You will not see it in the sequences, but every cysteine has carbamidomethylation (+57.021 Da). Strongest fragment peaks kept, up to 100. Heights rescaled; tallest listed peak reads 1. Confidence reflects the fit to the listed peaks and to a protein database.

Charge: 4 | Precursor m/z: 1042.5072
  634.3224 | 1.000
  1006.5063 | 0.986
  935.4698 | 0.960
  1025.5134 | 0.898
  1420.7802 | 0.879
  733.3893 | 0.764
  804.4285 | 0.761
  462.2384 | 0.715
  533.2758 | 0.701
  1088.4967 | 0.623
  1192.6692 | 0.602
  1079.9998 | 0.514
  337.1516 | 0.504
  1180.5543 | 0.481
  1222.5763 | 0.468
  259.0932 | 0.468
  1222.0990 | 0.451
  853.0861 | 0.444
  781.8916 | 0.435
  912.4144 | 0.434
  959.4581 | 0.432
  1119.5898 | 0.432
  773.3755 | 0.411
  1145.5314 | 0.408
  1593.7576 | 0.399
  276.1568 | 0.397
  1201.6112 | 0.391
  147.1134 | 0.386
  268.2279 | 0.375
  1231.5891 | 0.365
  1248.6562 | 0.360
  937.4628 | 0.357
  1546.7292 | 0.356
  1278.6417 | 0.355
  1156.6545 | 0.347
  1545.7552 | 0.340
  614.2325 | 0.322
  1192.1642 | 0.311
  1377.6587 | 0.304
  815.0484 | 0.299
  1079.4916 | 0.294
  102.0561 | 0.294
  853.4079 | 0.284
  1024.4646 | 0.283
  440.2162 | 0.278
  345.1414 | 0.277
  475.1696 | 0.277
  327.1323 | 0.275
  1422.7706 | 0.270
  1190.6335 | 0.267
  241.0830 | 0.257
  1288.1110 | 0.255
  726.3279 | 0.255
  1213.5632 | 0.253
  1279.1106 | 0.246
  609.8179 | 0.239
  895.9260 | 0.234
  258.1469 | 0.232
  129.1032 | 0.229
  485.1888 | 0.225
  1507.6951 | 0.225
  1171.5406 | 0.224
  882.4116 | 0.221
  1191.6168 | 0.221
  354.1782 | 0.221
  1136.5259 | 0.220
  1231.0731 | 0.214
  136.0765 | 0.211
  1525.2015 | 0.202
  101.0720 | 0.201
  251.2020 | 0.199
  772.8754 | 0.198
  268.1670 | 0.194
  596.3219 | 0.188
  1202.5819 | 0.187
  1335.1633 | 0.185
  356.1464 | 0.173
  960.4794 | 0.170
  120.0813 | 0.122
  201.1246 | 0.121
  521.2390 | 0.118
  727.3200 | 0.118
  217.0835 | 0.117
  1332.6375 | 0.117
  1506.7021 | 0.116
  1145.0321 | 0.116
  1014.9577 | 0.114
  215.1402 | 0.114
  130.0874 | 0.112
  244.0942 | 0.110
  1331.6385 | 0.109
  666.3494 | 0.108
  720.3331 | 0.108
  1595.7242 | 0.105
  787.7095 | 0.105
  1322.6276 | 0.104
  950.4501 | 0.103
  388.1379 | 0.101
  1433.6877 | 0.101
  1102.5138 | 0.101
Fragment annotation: a1 101.0720, imm. E 102.0561, y1-18 129.1032, y1-17 130.0874, y1 147.1134, int. VT 201.1246, int. TL 215.1402, int. SE 217.0835, int. EE-18 241.0830, int. NE 244.0942, y2-18 258.1469, int. EE 259.0932, y2 276.1568, int. TNE-18 327.1323, b3-17 337.1516, int. TNE 345.1414, b3 354.1782, int. EPE 356.1464, int. EEE 388.1379, y3 462.2384, int. SEEE 475.1696, int. EPEE 485.1888, b5-17 521.2390, y4 533.2758, b12(2+) 609.8179, int. PEEEE 614.2325, y5 634.3224, int. PEEEEL 727.3200, y6 733.3893, b15-18(2+) 772.8754, b15-17(2+) 773.3755, b15(2+) 781.8916, y7 804.4285, y16-17(2+) 895.9260, y8 935.4698, b18-18(2+) 950.4501, b18(2+) 959.4581, y9 1006.5063, b19-18(2+) 1014.9577, b20-18(2+) 1079.4916, b20-17(2+) 1079.9998, b20(2+) 1088.4967, y10 1119.5898, b21-17(2+) 1136.5259, b21(2+) 1145.0321, b22-18(2+) 1171.5406, b22(2+) 1180.5543, b12-17 1201.6112, b23-17(2+) 1222.5763, b23(2+) 1231.0731, y11-17 1231.5891, b24-17(2+) 1279.1106, b25-17(2+) 1322.6276, y12 1377.6587, y13 1506.7021, b15-17 1545.7552, y14 1593.7576
Possible peptides:
1. QPQPSPAEGRAVTNEPEEEELATLSEEEIAMAVTAWEK | 99%
Elemental formula: C178H280N46O67S
Calculated mass: 4165.9638 Da
Precursor mass error: +8.6 ppm
Share of listed intensity explained: 62%
Organism: Homo sapiens
Measured neutral mass: 4166.000 Da
Stretches of unproven order: Q1-Q3, P4-V12, T13-E15, P16-E18

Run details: Species: Homo sapiens. The sample: method: Q Exactive, LC-MS/MS. The digestion used trypsin. Precursor fragmentation: HCD.